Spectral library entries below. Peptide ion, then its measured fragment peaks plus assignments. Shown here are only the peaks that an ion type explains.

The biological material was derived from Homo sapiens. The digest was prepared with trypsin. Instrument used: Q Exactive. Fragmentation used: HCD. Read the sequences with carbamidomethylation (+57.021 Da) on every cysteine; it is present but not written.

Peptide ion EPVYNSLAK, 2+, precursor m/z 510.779
72.0816 999 immonium V
84.0455 203 immonium E-H2O
84.0817 136 immonium K-NH3
86.0974 704 immonium L/I
102.0561 187 a1
129.1035 201 y1-H2O
130.0867 87 y1-NH3
136.0773 579 immonium Y
147.1147 193 y1
169.1361 60 internal PV-CO
197.1306 59 internal PV
199.1117 53 a2
201.1256 211 y2-NH3
202.0861 28 internal NS
209.0945 395 b2-H2O
218.1528 160 y2
278.1182 56 internal YN
331.2382 51 y3
386.2070 33 internal NSLA
418.2706 129 y4
464.2188 36 internal VYNS
515.2886 41 y5-NH3
532.3175 235 y5
678.3485 52 y6-NH3
695.3805 397 y6
794.4542 182 y7
Assignment confidence: very high, 99%

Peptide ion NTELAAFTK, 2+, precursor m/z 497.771
74.0609 127 immonium T
84.0458 99 immonium E-H2O
84.0818 142 immonium K-NH3
86.0974 999 immonium L/I
87.0563 188 a1
102.0562 132 immonium E
120.0823 160 immonium F
129.1034 208 y1-H2O
130.0872 90 y1-NH3
147.1151 218 y1
188.1055 254 a2
198.0885 76 b2-H2O
199.0728 53 b2-NH3
216.1004 280 b2
230.1541 39 y2-H2O
248.1634 227 y2
290.1519 26 internal AAF
327.1345 61 b3-H2O
328.1196 49 b3-NH3
345.1430 32 b3
377.2268 28 y3-H2O
395.2357 153 y3
466.2610 249 y4
488.7566 41 p-H2O 2+
537.3065 302 y5
650.3907 301 y6
761.4227 75 y7-H2O
779.4360 206 y7
Assignment confidence: very high, 99%

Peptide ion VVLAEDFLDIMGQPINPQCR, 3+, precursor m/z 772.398
171.1491 161 a2
175.1208 138 y1
199.1461 180 b2
442.7247 170 y7 2+
560.2669 354 y4
627.3344 110 b6
674.3113 360 y5
884.4501 999 y7
1002.4852 311 y17 2+
1012.5068 72 y8
1069.5319 234 y9
Assignment confidence: very high, 99%

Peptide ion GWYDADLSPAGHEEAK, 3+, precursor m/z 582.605
129.1037 431 y1-H2O
130.0860 179 y1-NH3
136.0772 819 immonium Y
137.0789 62 immonium Y M+1
147.1143 279 y1
159.0914 75 immonium W
200.1424 138 y2-H2O
201.1263 307 y2-NH3
216.1149 773 a2
218.1530 139 y2
244.1105 839 b2
302.1013 305 internal DAD
415.1841 100 internal DADL
419.7108 294 y8 2+
463.2276 126 y9 2+
613.3016 128 y5
670.3232 213 y6
708.2744 75 b6
741.3678 133 y7
838.4177 999 y8
925.4491 545 y9
1038.5405 142 y10
Assignment confidence: very high, 99%